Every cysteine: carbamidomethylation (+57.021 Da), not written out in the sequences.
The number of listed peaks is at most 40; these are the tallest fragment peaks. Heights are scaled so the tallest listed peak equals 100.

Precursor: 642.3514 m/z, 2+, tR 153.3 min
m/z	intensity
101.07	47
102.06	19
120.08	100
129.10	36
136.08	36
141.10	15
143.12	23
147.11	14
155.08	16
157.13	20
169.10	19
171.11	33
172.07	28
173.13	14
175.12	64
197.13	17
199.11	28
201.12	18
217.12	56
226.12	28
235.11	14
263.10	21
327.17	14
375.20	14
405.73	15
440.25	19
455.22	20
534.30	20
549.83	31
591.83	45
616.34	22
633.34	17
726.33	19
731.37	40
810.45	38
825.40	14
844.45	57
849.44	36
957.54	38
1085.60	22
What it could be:
#1 TPQLLDQLAER	near certain, 99%
Elemental formula: C55H94N16O19
Precursor error: +0.1 ppm
Bond coverage: 8 of 10
Annotation: 175.12 = y1; 844.45 = y7; 101.07 = Q immonium; 591.83 = y10^2+; 731.37 = y6; 957.54 = y8; 171.11 = a2; 199.11 = b2; 616.34 = y5; 1085.60 = y9; 534.30 = y9-H2O^2+; 440.25 = b4; 102.06 = E immonium; 327.17 = b3; 375.20 = y3

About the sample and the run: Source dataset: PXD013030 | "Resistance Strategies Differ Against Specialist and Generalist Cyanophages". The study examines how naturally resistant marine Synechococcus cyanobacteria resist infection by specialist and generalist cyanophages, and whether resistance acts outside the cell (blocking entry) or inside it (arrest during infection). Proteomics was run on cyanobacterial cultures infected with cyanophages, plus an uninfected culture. Recorded for this sample: organism: Synechococcus; treatment: cyanophage infection. Digestion enzyme: trypsin. Spectra were recorded on Q Exactive using HCD fragmentation.